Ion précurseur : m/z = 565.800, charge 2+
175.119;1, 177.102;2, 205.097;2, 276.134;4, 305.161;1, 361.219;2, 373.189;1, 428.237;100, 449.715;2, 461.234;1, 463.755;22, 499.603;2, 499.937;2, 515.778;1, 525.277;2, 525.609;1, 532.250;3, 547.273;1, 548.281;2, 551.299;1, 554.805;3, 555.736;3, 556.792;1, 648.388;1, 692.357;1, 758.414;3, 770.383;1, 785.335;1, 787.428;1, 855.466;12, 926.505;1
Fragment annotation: 428.24 is y9^2, 463.76 is y10^2, 855.47 is y9, 276.13 is b3, 758.41 is y8, 177.10 is a2, 205.10 is b2, 361.22 is y3, 926.51 is y10, 373.19 is b4, 770.38 is b9, 556.79 is p-H2O^2, 175.12 is y1
Sequence: GFAPPSGGVSVR (fairly high)
Mods: none
Elemental formula: C50H79N15O15
Intensity explained: 83%
Precursor neutral mass: 1129.585 Da
Cleavage: one end was not made by the enzyme
Residues whose order the peaks leave open: G1-F2, P5-V9, S10-V11

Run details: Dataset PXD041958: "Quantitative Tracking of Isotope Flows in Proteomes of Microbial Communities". Chemoautotrophic acid mine drainage biofilms grown in laboratory bioreactors with (15NH4)2SO4 as nitrogen source; whole-cell protein extract digested and analysed by LC-MS/MS on an LTQ Orbitrap Velos with Orbitrap MS2. The sample: organism: acid mine drainage microbial community; material: biofilm; time: time point 0; setting: laboratory bioreactor, 40 °C, aerobic. The protease here was trypsin. The mass spectrometer used was LTQ Orbitrap Velos, with CID as the fragmentation method.